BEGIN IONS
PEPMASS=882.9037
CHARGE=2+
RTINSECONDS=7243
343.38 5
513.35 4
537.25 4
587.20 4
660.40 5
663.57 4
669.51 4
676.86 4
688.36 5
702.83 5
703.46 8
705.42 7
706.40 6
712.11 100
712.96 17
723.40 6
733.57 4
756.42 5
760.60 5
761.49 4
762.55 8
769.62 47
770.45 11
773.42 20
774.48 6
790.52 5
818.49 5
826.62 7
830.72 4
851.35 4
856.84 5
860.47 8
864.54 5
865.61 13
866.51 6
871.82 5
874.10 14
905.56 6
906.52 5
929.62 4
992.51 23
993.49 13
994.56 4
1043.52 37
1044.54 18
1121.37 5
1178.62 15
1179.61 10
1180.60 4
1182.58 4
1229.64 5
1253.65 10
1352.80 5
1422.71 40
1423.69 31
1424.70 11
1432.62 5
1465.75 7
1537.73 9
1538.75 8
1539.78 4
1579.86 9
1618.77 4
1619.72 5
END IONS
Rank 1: NLDPFGESSDEQLWK
Certainty: 99%
Modifications: none
Elemental formula: C78H113N19O28
Calculated mass: 1763.8002 Da
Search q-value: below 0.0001
Peak labels: 703.46 y5; 818.49 y6; 905.56 y7; 992.51 y8; 1178.62 y10; 663.57 y11²⁺; 1422.71 y12; 712.11 y12²⁺; 1537.73 y13; 769.62 y13²⁺; 587.20 b5; 773.42 b7; 860.47 b8; 1432.62 b13; 1618.77 b14; 756.42 b7-NH3; 874.10 parent-H2O²⁺; 774.48 b7 isotope; 993.49 y8 isotope; 1179.61 y10 isotope; 1423.69 y12 isotope; 1538.75 y13 isotope; 1619.72 b14 isotope

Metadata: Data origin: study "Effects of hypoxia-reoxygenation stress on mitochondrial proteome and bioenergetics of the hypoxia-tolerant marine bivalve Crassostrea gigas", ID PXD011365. The analysed material came from Magallana gigas. Sample conditions: material: gill mitochondria; extract: phosphoprotein-enriched mitochondrial proteins. The proteins had been digested by trypsin. Fragmentation type: CID. Fragment m/z values are accurate only to about 0.5.